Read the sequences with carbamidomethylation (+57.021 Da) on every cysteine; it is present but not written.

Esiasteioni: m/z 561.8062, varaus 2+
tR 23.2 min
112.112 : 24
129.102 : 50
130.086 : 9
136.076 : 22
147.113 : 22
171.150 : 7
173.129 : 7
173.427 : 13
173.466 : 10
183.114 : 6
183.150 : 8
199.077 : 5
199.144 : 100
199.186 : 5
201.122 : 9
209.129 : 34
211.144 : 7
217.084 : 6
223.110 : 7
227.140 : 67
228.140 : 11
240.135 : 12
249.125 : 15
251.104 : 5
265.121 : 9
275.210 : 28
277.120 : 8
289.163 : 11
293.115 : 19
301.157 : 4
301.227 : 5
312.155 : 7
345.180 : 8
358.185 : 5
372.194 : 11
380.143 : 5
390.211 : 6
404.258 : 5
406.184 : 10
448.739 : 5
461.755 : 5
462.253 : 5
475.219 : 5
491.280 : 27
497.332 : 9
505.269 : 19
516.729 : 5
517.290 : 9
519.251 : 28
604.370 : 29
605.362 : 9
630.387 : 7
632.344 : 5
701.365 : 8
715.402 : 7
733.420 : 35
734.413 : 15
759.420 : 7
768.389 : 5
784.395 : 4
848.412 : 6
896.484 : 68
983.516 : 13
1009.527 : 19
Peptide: (+26)-ISYEISEKK
Match confidence: uncertain, 45%
Explained peaks: 112.112: a1 | 129.102: y1-H2O | 130.086: y1-NH3 | 136.076: immonium Y | 147.113: y1 | 199.144: a2 | 209.129: b2-H2O | 217.084: internal-SE | 223.110: internal-SY-CO | 227.140: b2 | 251.104: internal-SY | 265.121: internal-YE-CO | 275.210: y2 | 293.115: internal-YE | 345.180: internal-SEK | 372.194: b3-H2O | 390.211: b3 | 404.258: y3 | 448.739: y7++ | 491.280: y4 | 519.251: b4 | 604.370: y5 | 632.344: b5 | 701.365: b6-H2O | 715.402: y6-H2O | 733.420: y6 | 848.412: b7 | 896.484: y7 | 983.516: y8

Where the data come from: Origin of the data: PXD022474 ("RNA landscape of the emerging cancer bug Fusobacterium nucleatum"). The sample derives from Fusobacterium nucleatum subsp. nucleatum ATCC 23726. Conditions of this sample: strain: ATCC 23726. Digested with trypsin. The measurements used Orbitrap Fusion as the mass spectrometer and HCD for fragmentation.